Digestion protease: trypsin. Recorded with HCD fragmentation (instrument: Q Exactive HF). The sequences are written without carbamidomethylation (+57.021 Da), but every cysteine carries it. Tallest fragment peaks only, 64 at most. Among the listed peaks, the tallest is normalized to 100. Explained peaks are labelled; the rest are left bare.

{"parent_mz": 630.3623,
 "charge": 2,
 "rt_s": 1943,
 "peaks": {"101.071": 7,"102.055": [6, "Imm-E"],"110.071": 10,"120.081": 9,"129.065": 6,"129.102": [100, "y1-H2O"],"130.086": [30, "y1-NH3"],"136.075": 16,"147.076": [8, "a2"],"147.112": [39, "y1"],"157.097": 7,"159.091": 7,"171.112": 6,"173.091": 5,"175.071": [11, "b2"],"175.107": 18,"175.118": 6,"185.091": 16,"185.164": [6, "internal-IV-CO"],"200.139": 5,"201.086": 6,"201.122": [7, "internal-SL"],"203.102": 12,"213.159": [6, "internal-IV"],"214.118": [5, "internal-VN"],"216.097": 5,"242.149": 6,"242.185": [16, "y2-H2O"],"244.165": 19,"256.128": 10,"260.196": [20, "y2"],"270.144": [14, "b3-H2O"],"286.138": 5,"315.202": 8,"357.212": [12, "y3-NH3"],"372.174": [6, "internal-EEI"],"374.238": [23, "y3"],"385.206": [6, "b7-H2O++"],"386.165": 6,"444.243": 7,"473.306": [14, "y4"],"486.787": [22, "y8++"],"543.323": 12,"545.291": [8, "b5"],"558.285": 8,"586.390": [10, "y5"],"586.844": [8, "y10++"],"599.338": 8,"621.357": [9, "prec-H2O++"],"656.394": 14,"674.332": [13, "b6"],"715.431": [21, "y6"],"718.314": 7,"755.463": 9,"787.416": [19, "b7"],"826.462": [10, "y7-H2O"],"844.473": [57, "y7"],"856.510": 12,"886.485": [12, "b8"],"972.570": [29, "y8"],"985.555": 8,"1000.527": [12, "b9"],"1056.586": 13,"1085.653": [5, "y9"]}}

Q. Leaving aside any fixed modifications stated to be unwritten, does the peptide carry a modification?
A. The answer is no.

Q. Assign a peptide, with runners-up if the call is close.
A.
  SSLKEEIVNLK - high

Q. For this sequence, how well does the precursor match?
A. From the calculated m/z, 630.3639, an error of -2.6 ppm follows.

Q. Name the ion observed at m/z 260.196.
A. m/z 260.196 is assigned as y2, that is, the last 2 residues (LK), charge 1+.